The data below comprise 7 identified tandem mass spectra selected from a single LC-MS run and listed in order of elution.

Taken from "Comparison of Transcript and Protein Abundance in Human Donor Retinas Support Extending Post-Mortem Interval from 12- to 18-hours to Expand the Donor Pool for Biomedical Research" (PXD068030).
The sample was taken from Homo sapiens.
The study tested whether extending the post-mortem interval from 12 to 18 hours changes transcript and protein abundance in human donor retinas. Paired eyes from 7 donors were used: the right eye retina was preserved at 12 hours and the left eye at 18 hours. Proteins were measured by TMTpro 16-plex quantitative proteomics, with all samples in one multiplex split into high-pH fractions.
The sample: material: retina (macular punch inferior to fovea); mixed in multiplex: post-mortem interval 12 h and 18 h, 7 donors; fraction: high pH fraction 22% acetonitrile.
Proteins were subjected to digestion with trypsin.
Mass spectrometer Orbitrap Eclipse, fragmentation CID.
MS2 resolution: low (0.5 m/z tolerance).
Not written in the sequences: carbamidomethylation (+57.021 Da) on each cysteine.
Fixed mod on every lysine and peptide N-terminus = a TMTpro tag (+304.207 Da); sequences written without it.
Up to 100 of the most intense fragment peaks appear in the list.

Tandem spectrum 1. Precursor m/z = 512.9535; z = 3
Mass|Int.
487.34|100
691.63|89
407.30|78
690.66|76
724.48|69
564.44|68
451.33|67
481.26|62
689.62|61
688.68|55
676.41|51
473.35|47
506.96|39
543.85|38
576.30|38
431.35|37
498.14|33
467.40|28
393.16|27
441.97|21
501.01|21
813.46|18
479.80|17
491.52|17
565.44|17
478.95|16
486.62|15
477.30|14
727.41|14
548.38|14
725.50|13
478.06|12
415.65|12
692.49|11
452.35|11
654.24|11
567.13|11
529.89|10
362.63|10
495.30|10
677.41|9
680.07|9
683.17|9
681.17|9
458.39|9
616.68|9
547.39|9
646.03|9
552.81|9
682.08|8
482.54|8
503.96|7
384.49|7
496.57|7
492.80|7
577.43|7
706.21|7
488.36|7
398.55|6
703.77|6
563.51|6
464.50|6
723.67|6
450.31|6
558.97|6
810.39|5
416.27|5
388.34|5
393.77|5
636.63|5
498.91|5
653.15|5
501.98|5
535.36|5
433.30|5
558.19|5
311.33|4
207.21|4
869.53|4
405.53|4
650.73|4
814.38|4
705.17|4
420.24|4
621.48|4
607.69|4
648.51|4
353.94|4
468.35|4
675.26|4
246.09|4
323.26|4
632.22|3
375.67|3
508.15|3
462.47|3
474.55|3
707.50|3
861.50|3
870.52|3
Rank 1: QNEHCLK
Estimated probability: 99%
Observed mass: 1535.839 Da
Labelled peaks: 451.33 = y1 +K; 564.44 = y2 +L; 724.48 = y3 +C; 861.50 = y4 +H; 431.35 = y4++; 552.81 = y6++ +NE; 547.39 = b2 +QN; 676.41 = b3 +E; 813.46 = b4 +H; 407.30 = b4++; 487.34 = b5++ +C; 543.85 = b6++ +L; 506.96 = p-H2O+++; 452.35 = y1 isotope; 565.44 = y2 isotope; 677.41 = b3 isotope; 725.50 = y3 isotope; 814.38 = b4 isotope

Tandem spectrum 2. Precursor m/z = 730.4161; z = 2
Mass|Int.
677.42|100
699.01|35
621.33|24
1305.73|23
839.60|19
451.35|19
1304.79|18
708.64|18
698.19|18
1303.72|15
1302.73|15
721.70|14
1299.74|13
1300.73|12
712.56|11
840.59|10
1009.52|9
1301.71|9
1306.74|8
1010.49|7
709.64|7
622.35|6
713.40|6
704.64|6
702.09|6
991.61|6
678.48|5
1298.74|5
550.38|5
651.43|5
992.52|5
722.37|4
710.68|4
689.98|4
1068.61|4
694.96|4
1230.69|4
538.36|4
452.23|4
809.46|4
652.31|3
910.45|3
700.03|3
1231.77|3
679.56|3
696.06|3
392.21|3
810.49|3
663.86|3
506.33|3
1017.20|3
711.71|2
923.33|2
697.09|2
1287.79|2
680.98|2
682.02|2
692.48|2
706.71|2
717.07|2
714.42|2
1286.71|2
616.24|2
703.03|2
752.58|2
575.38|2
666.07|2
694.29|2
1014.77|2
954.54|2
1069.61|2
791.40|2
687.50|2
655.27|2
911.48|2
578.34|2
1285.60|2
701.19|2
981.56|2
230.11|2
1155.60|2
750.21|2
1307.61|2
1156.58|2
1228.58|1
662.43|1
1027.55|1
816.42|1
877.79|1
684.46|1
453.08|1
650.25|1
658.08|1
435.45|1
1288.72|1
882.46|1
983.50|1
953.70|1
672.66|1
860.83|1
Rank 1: SNDSTTVK
Estimated probability: 99%
Observed mass: 1458.818 Da
Labelled peaks: 451.35 = y1 +K; 550.38 = y2 +V; 651.43 = y3 +T; 839.60 = y5 +ST; 1068.61 = y7 +ND; 392.21 = b1 +S; 506.33 = b2 +N; 621.33 = b3 +D; 809.46 = b5 +ST; 910.45 = b6 +T; 1009.52 = b7 +V; 991.61 = b7-H2O; 721.70 = p-H2O++; 452.23 = y1 isotope; 622.35 = b3 isotope; 840.59 = y5 isotope; 911.48 = b6 isotope; 1010.49 = b7 isotope; 1069.61 = y7 isotope

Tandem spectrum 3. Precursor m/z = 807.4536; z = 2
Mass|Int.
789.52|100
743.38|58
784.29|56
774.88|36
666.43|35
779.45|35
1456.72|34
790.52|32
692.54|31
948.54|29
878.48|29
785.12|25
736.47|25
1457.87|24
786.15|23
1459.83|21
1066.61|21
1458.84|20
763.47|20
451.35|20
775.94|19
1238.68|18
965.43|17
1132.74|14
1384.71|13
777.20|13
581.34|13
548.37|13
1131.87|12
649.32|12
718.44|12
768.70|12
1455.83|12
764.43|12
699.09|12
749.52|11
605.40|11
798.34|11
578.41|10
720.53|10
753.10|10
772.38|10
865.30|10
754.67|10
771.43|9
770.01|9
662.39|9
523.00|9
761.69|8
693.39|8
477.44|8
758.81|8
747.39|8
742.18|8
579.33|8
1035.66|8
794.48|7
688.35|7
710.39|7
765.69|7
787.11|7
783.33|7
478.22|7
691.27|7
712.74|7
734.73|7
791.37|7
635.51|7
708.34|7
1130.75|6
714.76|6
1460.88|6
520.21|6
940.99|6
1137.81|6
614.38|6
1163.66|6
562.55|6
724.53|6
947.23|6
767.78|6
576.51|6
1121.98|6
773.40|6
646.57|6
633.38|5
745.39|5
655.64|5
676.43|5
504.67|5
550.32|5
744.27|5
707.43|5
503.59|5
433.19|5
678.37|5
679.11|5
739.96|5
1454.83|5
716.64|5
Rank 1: ATATSPDSGAK
Estimated probability: 99%
Observed mass: 1612.893 Da
Labelled peaks: 451.35 = y1 +K; 666.43 = y4 +SGA; 878.48 = y6 +PD; 965.43 = y7 +S; 1066.61 = y8 +T; 1238.68 = y10 +TA; 477.44 = b2 +AT; 548.37 = b3 +A; 649.32 = b4 +T; 736.47 = b5 +S; 948.54 = b7 +PD; 1035.66 = b8 +S; 1163.66 = b10 +GA; 763.47 = y5-H2O; 718.44 = b5-H2O; 798.34 = p-H2O++

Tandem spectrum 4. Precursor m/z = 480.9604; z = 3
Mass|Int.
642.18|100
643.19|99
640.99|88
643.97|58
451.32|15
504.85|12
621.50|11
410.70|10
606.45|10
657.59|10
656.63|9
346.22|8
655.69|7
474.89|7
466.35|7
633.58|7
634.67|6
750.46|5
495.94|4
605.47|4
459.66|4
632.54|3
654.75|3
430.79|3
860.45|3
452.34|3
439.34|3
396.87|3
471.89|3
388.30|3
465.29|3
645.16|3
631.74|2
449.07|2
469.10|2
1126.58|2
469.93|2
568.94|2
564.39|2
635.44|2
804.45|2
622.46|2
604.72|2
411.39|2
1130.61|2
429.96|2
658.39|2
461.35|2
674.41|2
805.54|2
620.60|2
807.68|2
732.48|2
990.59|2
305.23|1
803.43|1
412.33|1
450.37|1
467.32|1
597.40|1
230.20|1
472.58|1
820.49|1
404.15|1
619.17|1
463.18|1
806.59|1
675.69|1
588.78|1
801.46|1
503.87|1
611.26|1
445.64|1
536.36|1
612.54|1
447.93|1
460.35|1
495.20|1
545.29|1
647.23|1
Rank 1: RTEEGLK
Estimated probability: 90%
Observed mass: 1439.859 Da
Labelled peaks: 451.32 = y1 +K; 621.50 = y3 +GL; 750.46 = y4 +E; 346.22 = b3++ +RTE; 410.70 = b4++ +E; 439.34 = b5++ +G; 495.94 = b6++ +L; 860.45 = b5-NH3; 452.34 = y1 isotope; 622.46 = y3 isotope

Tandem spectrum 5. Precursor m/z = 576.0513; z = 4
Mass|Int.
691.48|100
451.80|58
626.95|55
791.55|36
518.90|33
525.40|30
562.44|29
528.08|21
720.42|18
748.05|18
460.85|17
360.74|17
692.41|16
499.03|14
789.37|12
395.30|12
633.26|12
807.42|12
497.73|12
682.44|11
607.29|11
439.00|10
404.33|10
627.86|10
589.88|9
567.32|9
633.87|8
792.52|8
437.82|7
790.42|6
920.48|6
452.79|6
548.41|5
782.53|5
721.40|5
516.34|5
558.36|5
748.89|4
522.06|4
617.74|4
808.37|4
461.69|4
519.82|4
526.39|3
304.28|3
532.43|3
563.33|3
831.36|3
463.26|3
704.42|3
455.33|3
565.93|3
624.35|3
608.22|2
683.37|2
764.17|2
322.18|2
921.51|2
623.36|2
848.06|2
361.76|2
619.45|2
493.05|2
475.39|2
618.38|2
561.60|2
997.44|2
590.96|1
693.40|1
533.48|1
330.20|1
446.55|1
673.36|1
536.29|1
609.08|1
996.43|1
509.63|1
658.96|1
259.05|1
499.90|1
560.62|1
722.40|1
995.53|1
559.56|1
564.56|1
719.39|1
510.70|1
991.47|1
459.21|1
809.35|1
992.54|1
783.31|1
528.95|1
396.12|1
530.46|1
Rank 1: ACALSIEESCRPGDK
Estimated probability: 99%
Observed mass: 2300.176 Da
Labelled peaks: 439.00 = y5++; 518.90 = y6++ +C; 562.44 = y7++ +S; 626.95 = y8++ +E; 691.48 = y9++ +E; 748.05 = y10++ +I; 499.03 = y10+++; 528.08 = y11+++ +S; 607.29 = b3 +ACA; 807.42 = b5 +LS; 404.33 = b5++; 920.48 = b6 +I; 525.40 = b7++ +E; 589.88 = b8++ +E; 633.26 = b9++ +S; 548.41 = y2-H2O; 682.44 = y9-H2O++; 789.37 = b5-H2O; 516.34 = b7-H2O++; 624.35 = b9-H2O++; 704.42 = b10-H2O++; 360.74 = y4++ or b4++; 720.42 = y4 or b4; 791.55 = y11++ or b11++; 608.22 = b3 isotope; 790.42 = b5-H2O isotope; 808.37 = b5 isotope; 921.51 = b6 isotope

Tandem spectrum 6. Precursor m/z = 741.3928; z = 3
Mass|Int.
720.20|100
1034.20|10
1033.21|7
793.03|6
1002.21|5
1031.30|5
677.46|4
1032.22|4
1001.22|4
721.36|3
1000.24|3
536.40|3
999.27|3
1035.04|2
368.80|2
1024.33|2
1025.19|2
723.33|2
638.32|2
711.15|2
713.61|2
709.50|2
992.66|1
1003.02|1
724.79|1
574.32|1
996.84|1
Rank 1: AM(+15.99)DTLGIEYGDKER
Estimated probability: 90%
Observed mass: 2221.157 Da
Labelled peaks: 368.80 = y3++ +KER; 536.40 = y6++ +YGD; 793.03 = y11++; 638.32 = b3 +AM(+15.99)D

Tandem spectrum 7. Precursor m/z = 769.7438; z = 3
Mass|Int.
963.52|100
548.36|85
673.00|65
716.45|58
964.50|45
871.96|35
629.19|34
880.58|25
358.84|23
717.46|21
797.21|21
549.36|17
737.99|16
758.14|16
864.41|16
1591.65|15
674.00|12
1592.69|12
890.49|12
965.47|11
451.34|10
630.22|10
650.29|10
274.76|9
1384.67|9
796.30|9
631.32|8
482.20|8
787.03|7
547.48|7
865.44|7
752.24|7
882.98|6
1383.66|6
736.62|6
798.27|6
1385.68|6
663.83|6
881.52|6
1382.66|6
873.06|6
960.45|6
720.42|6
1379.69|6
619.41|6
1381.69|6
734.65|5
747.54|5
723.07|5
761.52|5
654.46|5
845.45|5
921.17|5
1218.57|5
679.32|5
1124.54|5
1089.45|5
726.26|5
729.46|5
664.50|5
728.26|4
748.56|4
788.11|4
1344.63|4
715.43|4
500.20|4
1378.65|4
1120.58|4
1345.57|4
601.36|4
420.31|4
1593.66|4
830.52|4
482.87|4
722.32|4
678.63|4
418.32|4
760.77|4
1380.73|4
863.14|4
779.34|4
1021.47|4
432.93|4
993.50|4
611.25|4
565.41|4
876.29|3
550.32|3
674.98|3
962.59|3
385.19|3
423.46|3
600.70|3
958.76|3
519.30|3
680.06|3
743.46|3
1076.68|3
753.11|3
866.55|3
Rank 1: ICTGQVPSAEDEPAPK
Estimated probability: 99%
Observed mass: 2306.210 Da
Labelled peaks: 451.34 = y1 +K; 548.36 = y2 +P; 274.76 = y2++; 619.41 = y3 +A; 716.45 = y4 +P; 358.84 = y4++; 845.45 = y5 +E; 960.45 = y6 +D; 1344.63 = y10; 673.00 = y10++; 418.32 = b1 +I; 679.32 = b3 +CT; 864.41 = b5 +GQ; 963.52 = b6 +V; 1218.57 = b9 +PSA; 1591.65 = b12 +EDE; 796.30 = b12++; 880.58 = b14++ +PA; 549.36 = y2 isotope; 717.46 = y4 isotope; 964.50 = b6 isotope; 1345.57 = y10 isotope; 1592.69 = b12 isotope